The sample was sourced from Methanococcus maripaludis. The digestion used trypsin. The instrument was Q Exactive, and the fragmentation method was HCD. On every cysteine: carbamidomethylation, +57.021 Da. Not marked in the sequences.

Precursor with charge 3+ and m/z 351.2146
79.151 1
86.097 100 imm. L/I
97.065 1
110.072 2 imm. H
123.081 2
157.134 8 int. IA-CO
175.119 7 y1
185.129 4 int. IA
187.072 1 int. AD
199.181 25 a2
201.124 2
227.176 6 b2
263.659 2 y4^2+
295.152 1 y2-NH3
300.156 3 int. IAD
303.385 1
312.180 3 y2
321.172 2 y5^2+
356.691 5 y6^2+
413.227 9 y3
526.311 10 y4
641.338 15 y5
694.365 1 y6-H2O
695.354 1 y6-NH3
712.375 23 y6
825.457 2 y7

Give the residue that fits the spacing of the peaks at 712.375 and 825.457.
The gap is 113.082, which matches leucine or isoleucine (L/I), residue mass 113.084.

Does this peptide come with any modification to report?
No, none.

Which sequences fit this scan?
IIIADLTHR 0.99

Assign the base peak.
The ion imm. L/I gives the peak at m/z 86.097; it corresponds to the immonium ion of leucine or isoleucine.